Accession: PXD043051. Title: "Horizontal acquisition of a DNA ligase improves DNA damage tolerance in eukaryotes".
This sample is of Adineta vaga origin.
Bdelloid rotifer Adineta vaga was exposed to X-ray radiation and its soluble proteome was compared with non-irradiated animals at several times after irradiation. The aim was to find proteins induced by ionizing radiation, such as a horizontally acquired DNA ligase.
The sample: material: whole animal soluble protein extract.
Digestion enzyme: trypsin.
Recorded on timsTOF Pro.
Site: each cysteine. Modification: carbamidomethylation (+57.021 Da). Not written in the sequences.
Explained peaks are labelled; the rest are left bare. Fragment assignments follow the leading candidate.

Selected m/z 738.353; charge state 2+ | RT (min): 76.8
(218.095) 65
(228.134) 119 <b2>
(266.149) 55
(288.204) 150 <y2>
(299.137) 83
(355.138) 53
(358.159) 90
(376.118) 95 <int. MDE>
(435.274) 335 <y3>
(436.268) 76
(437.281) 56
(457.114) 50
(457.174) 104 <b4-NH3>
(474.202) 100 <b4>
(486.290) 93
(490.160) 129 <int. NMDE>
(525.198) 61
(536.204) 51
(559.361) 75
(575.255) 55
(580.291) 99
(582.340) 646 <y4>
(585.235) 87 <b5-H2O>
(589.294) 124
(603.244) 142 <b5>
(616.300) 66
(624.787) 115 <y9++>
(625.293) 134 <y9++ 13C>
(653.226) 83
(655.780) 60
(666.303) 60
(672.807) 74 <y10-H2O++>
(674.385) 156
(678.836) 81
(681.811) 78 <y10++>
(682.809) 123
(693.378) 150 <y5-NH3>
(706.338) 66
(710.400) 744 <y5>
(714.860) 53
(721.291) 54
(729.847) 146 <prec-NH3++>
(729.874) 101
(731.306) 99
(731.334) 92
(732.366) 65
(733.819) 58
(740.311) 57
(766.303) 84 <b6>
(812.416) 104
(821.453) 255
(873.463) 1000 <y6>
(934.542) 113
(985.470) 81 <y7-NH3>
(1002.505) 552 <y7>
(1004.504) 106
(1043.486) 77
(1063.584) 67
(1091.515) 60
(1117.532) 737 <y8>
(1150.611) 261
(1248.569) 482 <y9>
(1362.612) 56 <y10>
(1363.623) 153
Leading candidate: INMDEYQFFLR - 99%
PTMs: none | Chemical formula: C68H98N16O19S | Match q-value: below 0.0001 | Order not fixed by the main ion series: L10-R11